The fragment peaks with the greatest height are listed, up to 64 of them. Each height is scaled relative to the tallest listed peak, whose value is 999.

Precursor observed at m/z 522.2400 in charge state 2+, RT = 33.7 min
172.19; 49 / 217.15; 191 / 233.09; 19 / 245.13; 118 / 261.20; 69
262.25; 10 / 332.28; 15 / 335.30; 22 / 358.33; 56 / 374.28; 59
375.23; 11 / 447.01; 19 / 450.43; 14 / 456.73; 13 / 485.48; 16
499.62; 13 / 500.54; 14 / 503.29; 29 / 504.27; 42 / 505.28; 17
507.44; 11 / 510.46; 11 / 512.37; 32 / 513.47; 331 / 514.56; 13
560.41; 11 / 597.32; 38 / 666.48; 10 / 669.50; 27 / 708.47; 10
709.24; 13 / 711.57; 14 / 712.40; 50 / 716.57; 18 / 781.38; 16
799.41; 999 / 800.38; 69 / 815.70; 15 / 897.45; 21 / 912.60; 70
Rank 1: MISDFDTSK [99%]
Monoisotopic mass: 1042.4641 Da | Bond coverage: 6 of 8 | Taxon: Saccharomyces cerevisiae
Fragment matches:
335.30	y3
597.32	y5
712.40	y6
799.41	y7
912.60	y8
245.13	b2
897.45	b8
217.15	a2 or y2-17
513.47	p-18^2
800.38	y7 iso1

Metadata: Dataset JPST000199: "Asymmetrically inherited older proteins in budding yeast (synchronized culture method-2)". Taxon: Saccharomyces cerevisiae. Conditions of this sample: run type: fraction series; material: daughter cells; time: one synchronized cell cycle from virgin G1 cells; fraction: 2. Proteolysis: trypsin. Spectra were acquired on LTQ Orbitrap. The fragment scans are low resolution (about ±0.5 m/z).